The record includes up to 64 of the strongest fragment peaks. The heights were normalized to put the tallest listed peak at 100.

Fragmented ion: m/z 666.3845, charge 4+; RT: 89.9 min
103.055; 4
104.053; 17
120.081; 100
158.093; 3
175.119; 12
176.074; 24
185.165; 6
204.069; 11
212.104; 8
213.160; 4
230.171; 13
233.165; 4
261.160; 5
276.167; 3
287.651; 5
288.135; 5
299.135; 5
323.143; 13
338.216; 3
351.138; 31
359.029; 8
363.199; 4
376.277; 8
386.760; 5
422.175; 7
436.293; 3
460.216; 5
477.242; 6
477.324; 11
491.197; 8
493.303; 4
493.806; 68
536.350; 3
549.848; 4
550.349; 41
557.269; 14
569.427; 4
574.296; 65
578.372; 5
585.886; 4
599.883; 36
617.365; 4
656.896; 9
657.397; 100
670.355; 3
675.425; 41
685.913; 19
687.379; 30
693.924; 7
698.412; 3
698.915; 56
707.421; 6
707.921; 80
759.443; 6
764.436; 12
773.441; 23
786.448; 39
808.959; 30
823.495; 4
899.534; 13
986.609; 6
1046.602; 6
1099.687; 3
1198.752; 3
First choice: [+229.1629]-K[+229.1629]GQVDLVDTMAFLVIPNSTR
Confidence in the match: 0.99
Elemental formula: C113[13C]8H202N28[15N]2O34S | Cleavages seen: 17 of 19 | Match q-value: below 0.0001 | Protein's organism: Mus musculus | Precursor neutral mass: 2661.509 Da | Stretches of unproven order: K1-Q3
What each peak is: 657.397 b8^2+, 120.081 imm F, 707.921 b9^2+, 493.806 b5^2+, 574.296 y5, 698.915 b9-H2O^2+, 550.349 b6^2+, 786.448 y7, 599.883 b7^2+, 808.959 b11^2+, 687.379 y6, 773.441 b10^2+, 104.053 imm M, 557.269 y5-NH3, 899.534 y8, 230.171 whole tag, 175.119 y1, 764.436 b10-H2O^2+, 212.104 internal-PN, 1046.602 y9, 477.242 y4, 185.165 internal-LV-CO, 986.609 b5, 299.135 internal-PNS, 386.760 b3^2+, 460.216 y4-NH3, 261.160 internal-FL, 287.651 y5^2+, 233.165 internal-FL-CO, 363.199 y3, 213.160 internal-LV, 276.167 y2, 1099.687 b6, 670.355 y6-NH3, 436.293 b4^2+, 158.093 y1-NH3, 1198.752 b7

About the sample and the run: Sample: Mus musculus. Conditions of this sample: material: skeletal muscle. Proteins were subjected to digestion with trypsin. The instrument in this experiment was Q Exactive HF.